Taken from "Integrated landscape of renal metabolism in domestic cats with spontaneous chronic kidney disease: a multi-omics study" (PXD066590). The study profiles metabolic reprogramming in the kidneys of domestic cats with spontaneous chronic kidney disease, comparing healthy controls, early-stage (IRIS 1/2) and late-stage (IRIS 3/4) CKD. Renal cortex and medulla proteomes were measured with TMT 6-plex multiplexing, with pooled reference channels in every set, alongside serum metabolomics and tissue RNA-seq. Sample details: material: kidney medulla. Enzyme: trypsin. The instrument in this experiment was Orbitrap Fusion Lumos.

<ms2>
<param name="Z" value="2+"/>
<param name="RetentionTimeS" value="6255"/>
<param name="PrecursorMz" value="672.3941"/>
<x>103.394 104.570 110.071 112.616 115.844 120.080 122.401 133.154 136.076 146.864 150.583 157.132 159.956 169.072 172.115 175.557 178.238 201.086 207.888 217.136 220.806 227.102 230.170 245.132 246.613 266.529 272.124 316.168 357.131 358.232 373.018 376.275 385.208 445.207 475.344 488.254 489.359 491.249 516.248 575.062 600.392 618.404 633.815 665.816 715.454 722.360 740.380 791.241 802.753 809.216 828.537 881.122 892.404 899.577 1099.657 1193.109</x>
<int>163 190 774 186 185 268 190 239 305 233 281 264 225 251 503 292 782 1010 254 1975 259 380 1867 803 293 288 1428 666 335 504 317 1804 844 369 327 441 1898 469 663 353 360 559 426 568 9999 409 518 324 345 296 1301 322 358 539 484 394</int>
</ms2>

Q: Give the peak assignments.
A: 376.275 y1 | 489.359 y2 | 618.404 y3 | 715.454 y4 | 828.537 y5 | 899.577 y6 | 1099.657 y8 | 245.132 b2 | 316.168 b3 | 445.207 b4 | 516.248 b5 | 600.392 y3-18 | 217.136 a2 | 488.254 a5 | 201.086 internal-AE | 227.102 internal-PE | 272.124 internal-AEA | 385.208 internal-IAEA | 230.170 intact tag

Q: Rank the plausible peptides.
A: MIAEALPELK[+229.1629] (secure, 99%)

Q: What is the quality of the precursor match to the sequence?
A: m/z calculated: 672.3939. Resulting error: +0.2 ppm.

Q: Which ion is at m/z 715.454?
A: Assignment for m/z 715.454: y4, i.e. the last 4 residues (PELK), charge 1+.